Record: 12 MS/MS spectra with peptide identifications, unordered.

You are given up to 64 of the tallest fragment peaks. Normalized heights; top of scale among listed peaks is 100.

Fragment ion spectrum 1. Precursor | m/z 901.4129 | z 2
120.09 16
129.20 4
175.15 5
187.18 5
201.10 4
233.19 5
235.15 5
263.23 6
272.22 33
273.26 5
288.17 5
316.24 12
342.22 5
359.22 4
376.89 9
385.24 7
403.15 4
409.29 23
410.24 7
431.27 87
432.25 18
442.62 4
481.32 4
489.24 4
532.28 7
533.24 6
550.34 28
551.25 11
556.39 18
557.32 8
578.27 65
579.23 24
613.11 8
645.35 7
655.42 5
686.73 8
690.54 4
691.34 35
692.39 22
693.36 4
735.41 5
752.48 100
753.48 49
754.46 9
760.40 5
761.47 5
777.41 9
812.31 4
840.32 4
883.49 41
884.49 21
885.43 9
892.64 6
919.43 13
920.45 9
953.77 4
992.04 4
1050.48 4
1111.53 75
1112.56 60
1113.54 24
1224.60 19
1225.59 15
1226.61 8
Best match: [-17.0265]-QGFDFLC[+125.0477]MPVFHPR, high, 90%
Ion assignments:
- 752.48: y_6
- 431.27: b_4
- 1111.53: y_8
- 578.27: b_5
- 1112.56: y_8+i
- 753.48: y_6+i
- 883.49: y_7
- 691.34: b_6
- 272.22: y_2
- 550.34: a_5
- 579.23: b_5+i
- 409.29: y_3
- 884.49: y_7+i
- 1224.60: y_9
- 556.39: y_4
- 432.25: b_4+i
- 120.09: F immonium
- 1225.59: y_9+i
- 919.43: b_7
- 316.24: b_3
- 920.45: b_7+i
- 557.32: y_4+i
- 686.73: y_10²⁺
- 613.11: y_9²⁺
- 410.24: y_3+i
- 892.64: precursor-H2O²⁺
- 655.42: y_5
- 735.41: y_6-NH3
- 175.15: y_1
- 288.17: a_3
- 403.15: a_4
- 1050.48: b_8

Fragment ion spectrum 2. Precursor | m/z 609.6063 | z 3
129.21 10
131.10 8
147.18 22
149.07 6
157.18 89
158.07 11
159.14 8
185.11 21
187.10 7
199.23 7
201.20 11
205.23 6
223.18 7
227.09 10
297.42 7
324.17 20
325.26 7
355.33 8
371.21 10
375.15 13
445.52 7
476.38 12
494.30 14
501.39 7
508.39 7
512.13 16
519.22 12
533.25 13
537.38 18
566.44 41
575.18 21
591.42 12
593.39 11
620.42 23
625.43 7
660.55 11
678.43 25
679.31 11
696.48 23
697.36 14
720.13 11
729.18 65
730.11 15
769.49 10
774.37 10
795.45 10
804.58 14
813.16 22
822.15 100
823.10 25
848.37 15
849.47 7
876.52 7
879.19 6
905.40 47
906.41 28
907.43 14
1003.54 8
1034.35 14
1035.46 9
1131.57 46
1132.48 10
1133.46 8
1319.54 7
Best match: AISVHSTPEGC[+125.0477]SSAC[+125.0477]K, high, 90%
Ion assignments:
- 822.15: y_14²⁺
- 157.18: a_2
- 729.18: y_12²⁺
- 905.40: y_7
- 1131.57: y_9
- 566.44: y_9²⁺
- 906.41: y_7+i
- 678.43: b_7-H2O
- 620.42: y_5
- 696.48: b_7
- 147.18: y_1
- 185.11: b_2
- 848.37: y_6
- 1034.35: y_8
- 375.15: y_2
- 533.25: y_4
- 660.55: y_11²⁺
- 679.31: b_7-H2O+i
- 1132.48: y_9+i
- 371.21: b_4
- 769.49: y_13-H2O²⁺
- 129.21: y_1-H2O
- 1035.46: y_8+i
- 508.39: b_5
- 849.47: y_6+i
- 1319.54: y_11

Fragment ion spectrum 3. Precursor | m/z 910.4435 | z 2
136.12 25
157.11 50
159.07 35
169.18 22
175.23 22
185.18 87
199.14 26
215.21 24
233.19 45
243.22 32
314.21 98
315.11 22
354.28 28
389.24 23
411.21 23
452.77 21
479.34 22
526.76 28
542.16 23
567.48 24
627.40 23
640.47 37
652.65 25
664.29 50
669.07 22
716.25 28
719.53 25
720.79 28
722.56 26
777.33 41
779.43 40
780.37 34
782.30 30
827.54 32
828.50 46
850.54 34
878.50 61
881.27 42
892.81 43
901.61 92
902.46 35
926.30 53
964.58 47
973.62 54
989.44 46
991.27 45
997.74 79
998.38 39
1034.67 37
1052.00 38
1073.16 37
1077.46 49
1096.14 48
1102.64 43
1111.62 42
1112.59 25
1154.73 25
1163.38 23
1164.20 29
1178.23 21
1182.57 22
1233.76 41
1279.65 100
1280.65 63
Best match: AIELNPANAVYFC[+125.0477]NR, high, 90%
Ion assignments:
- 1279.65: y_10
- 314.21: b_3
- 901.61: precursor-H2O²⁺
- 185.18: b_2
- 1280.65: y_10+i
- 157.11: a_2 or y_1-H2O
- 664.29: y_4
- 1111.62: y_8
- 640.47: y_10²⁺
- 1112.59: y_8+i
- 136.12: Y immonium
- 1182.57: y_9
- 175.23: y_1

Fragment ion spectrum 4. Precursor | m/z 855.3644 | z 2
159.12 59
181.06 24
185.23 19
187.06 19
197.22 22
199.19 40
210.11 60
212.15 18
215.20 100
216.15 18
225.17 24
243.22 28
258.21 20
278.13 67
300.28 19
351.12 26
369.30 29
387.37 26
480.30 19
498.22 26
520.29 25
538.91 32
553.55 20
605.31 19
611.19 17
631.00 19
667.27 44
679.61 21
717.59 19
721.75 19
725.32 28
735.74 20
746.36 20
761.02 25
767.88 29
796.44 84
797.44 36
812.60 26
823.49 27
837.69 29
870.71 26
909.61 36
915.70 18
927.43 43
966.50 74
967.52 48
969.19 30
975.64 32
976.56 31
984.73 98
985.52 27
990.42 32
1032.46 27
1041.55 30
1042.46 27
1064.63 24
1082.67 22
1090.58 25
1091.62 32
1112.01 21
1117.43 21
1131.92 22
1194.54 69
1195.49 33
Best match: ELGSEC[+125.0477]GIEFDEEK, high, 90%
Ion assignments:
- 215.20: a_2
- 796.44: y_6
- 966.50: y_8
- 1194.54: y_9
- 967.52: y_8+i
- 667.27: y_5
- 797.44: y_6+i
- 909.61: y_7
- 1195.49: y_9+i
- 369.30: b_4-H2O
- 243.22: b_2
- 498.22: b_5-H2O
- 387.37: b_4
- 520.29: y_4
- 225.17: b_2-H2O
- 258.21: y_2-H2O
- 300.28: b_3

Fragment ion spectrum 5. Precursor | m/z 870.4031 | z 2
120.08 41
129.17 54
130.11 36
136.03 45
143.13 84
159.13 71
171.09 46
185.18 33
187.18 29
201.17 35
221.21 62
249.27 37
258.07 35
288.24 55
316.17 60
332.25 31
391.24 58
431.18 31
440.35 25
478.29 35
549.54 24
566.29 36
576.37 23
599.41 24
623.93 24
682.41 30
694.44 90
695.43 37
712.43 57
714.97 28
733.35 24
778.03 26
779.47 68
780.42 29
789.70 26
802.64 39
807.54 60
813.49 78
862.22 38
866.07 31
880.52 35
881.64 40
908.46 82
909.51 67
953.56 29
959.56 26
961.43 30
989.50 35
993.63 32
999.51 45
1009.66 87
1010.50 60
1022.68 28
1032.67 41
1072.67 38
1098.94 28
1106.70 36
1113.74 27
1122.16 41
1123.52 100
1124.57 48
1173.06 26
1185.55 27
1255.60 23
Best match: GISC[+125.0477]MNTTLSESPFK, high, 90%
Ion assignments:
- 1123.52: y_10
- 694.44: y_6
- 1009.66: y_9
- 143.13: a_2
- 908.46: y_8
- 1010.50: y_9+i
- 807.54: y_7
- 391.24: y_3
- 129.17: y_1-H2O
- 1124.57: y_10+i
- 171.09: b_2
- 120.08: F immonium
- 695.43: y_6+i
- 478.29: y_4
- 258.07: b_3

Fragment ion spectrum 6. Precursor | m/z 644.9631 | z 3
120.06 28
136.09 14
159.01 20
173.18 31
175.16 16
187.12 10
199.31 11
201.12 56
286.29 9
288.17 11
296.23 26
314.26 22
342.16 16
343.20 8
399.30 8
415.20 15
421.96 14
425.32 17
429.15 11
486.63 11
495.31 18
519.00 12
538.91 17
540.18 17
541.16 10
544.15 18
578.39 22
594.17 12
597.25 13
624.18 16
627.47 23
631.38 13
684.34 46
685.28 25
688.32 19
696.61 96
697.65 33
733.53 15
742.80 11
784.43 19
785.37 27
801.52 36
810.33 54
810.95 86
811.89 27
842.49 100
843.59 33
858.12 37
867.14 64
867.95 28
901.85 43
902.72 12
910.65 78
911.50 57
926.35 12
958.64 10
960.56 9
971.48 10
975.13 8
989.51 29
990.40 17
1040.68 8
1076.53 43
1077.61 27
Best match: LSLC[+125.0477]GEESFGTGSDHIR, high, 90%
Ion assignments:
- 842.49: y_8
- 696.61: y_13²⁺
- 910.65: y_16²⁺
- 867.14: y_15²⁺
- 201.12: b_2
- 810.33: y_14²⁺
- 684.34: y_6
- 1076.53: y_10
- 843.59: y_8+i
- 173.18: a_2
- 989.51: y_9
- 120.06: F immonium
- 785.37: y_7
- 1077.61: y_10+i
- 296.23: b_3-H2O
- 685.28: y_6+i
- 627.47: y_5
- 314.26: b_3
- 495.31: y_9²⁺
- 425.32: y_3
- 538.91: y_10²⁺
- 540.18: y_4
- 990.40: y_9+i
- 175.16: y_1
- 421.96: y_8²⁺
- 288.17: y_2
- 971.48: y_9-H2O
- 286.29: a_3

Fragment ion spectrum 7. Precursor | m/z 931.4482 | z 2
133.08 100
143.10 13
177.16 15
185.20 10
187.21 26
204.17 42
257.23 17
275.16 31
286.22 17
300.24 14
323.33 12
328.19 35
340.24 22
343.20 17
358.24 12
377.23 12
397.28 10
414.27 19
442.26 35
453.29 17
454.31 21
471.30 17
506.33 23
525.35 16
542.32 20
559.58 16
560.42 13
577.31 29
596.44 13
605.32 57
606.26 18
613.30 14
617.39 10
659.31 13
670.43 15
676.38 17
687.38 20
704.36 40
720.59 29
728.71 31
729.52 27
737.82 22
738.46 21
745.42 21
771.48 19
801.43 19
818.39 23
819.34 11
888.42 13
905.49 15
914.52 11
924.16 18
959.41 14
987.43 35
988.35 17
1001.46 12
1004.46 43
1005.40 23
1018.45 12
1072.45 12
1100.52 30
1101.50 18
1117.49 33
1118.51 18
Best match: VC[+125.0477]NYVNWIQQTIAAN, high, 90%
Ion assignments:
- 133.08: y_1
- 605.32: b_4
- 1004.46: b_7
- 204.17: y_2
- 704.36: b_5
- 328.19: b_2
- 987.43: b_7-NH3
- 442.26: b_3
- 1117.49: b_8
- 275.16: y_3
- 1100.52: b_8-NH3
- 577.31: a_4
- 1005.40: b_7+i
- 818.39: b_6
- 745.42: y_7
- 687.38: b_5-NH3
- 801.43: b_6-NH3
- 414.27: a_3
- 1118.51: b_8+i
- 1101.50: b_8-NH3+i
- 606.26: b_4+i
- 988.35: b_7-NH3+i
- 257.23: y_3-H2O
- 471.30: y_5-H2O
- 676.38: a_5
- 300.24: a_2
- 819.34: b_6+i
- 617.39: y_6

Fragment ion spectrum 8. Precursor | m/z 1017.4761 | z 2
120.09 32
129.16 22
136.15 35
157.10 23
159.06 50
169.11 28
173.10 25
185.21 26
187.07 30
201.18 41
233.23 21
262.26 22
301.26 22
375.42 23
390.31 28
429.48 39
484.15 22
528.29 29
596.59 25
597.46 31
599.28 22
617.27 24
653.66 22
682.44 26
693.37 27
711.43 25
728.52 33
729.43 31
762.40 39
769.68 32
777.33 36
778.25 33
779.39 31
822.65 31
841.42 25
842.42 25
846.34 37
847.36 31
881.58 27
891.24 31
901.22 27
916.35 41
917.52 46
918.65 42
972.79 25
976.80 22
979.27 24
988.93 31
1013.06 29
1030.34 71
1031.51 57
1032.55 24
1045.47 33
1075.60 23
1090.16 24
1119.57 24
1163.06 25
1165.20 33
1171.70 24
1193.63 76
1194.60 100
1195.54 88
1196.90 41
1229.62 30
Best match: LSLDGQNIYNAC[+125.0477]C[+125.0477]TLR, high, 90%
Ion assignments:
- 1193.63: y_8
- 1030.34: y_7
- 1031.51: y_7+i
- 917.52: y_14²⁺
- 916.35: y_6
- 201.18: b_2
- 429.48: b_4
- 136.15: Y immonium
- 728.52: b_7
- 597.46: y_8²⁺ or b_6-NH3
- 841.42: b_8
- 173.10: a_2
- 711.43: b_7-NH3
- 617.27: y_4
- 1171.70: b_11-H2O
- 157.10: y_1-H2O
- 599.28: y_4-H2O

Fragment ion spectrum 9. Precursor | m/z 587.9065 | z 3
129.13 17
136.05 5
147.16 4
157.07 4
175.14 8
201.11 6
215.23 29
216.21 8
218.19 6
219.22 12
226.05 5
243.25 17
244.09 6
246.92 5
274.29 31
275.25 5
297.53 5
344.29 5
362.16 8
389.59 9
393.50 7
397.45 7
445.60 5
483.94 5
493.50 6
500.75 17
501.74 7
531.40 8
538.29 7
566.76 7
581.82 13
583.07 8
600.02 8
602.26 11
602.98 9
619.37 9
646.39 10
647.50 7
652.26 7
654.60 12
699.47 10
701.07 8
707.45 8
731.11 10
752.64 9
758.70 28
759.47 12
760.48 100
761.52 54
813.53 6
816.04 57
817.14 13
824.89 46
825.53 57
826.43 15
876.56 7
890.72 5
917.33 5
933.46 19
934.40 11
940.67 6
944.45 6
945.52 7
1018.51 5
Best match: IEC[+125.0477]DDKGDGSC[+125.0477]DVR, high, 90%
Ion assignments:
- 760.48: y_12²⁺
- 816.04: y_13-H2O²⁺
- 824.89: y_13²⁺
- 274.29: y_2
- 215.23: a_2
- 933.46: y_8
- 243.25: b_2
- 934.40: y_8+i
- 646.39: y_11²⁺
- 531.40: y_9²⁺
- 175.14: y_1
- 876.56: y_7

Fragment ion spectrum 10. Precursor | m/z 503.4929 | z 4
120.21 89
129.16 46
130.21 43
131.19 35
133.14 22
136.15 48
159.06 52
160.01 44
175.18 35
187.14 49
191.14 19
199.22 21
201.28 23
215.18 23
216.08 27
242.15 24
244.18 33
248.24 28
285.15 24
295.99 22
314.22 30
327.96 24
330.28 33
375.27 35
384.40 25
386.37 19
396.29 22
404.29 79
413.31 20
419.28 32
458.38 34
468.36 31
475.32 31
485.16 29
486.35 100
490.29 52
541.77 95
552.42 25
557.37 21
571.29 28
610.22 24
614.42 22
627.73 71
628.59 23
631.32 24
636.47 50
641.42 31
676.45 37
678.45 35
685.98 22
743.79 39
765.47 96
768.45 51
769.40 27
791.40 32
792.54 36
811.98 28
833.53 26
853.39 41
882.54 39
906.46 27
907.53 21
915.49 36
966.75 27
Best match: LQFHDVAGDIFHQQC[+125.0477]K, high, 90%
Ion assignments:
- 541.77: y_13³⁺
- 120.21: F immonium
- 768.45: y_5
- 636.47: y_10²⁺
- 129.16: y_1-H2O
- 743.79: y_12²⁺
- 915.49: y_6
- 375.27: y_2
- 641.42: b_5
- 811.98: y_13²⁺
- 769.40: y_5+i
- 242.15: b_2
- 631.32: y_4
- 685.98: y_11²⁺

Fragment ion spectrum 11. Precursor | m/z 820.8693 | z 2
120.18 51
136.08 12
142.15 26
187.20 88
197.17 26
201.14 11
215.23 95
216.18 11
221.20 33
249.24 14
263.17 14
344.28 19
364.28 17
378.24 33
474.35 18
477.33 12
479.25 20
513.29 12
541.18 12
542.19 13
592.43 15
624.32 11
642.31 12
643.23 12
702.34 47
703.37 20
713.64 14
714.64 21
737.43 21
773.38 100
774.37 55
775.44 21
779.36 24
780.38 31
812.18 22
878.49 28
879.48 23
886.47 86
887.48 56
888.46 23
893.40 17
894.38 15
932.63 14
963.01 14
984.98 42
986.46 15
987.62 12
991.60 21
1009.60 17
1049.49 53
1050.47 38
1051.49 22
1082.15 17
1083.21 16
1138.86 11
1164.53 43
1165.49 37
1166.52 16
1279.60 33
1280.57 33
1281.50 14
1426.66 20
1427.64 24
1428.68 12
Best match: ITFDDYIAC[+125.0477]C[+125.0477]VK, high, 90%
Ion assignments:
- 773.38: y_5
- 215.23: b_2
- 187.20: a_2
- 886.47: y_6
- 887.48: y_6+i
- 774.37: y_5+i
- 1049.49: y_7
- 120.18: F immonium
- 702.34: y_4
- 1164.53: y_8
- 1050.47: y_7+i
- 1165.49: y_8+i
- 1279.60: y_9
- 1280.57: y_9+i
- 197.17: b_2-H2O
- 812.18: precursor-H2O²⁺
- 737.43: b_6-H2O
- 703.37: y_4+i
- 1426.66: y_10
- 344.28: b_3-H2O
- 474.35: y_3
- 592.43: b_5
- 136.08: Y immonium
- 477.33: b_4

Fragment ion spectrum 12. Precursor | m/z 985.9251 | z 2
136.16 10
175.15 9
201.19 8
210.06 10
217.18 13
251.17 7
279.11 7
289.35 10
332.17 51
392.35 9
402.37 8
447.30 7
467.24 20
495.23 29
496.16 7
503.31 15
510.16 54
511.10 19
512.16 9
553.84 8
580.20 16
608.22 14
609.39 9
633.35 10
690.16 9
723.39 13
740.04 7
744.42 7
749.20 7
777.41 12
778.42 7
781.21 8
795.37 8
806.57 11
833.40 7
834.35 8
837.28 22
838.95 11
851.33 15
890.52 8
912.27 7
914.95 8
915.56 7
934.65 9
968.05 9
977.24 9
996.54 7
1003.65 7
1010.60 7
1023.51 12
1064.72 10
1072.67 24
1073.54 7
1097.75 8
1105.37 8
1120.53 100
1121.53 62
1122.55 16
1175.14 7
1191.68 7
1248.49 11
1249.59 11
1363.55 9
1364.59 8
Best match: TDDYLDQPC[+125.0477]YETINR, high, 90%
Ion assignments:
- 1120.53: y_8
- 1121.53: y_8+i
- 332.17: b_3
- 495.23: b_4
- 467.24: a_4
- 580.20: a_5
- 503.31: y_4
- 851.33: b_7
- 608.22: b_5
- 723.39: b_6
- 217.18: b_2
- 1023.51: y_7
- 777.41: y_6-H2O
- 1248.49: y_9
- 136.16: Y immonium
- 289.35: y_2
- 977.24: precursor-H2O²⁺
- 1363.55: y_10
- 175.15: y_1
- 1364.59: y_10+i
- 795.37: y_6
- 402.37: y_3
- 834.35: b_7-NH3
- 496.16: b_4+i
- 833.40: b_7-H2O

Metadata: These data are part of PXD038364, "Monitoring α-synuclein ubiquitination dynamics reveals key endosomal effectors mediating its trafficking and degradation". The biological material was derived from Homo sapiens. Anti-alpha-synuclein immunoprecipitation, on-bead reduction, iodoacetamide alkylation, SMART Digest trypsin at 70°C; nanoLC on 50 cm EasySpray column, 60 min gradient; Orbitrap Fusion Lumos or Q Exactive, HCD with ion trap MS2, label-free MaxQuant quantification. Digestion of the proteins employed trypsin. Fragment tolerance: 0.5 m/z.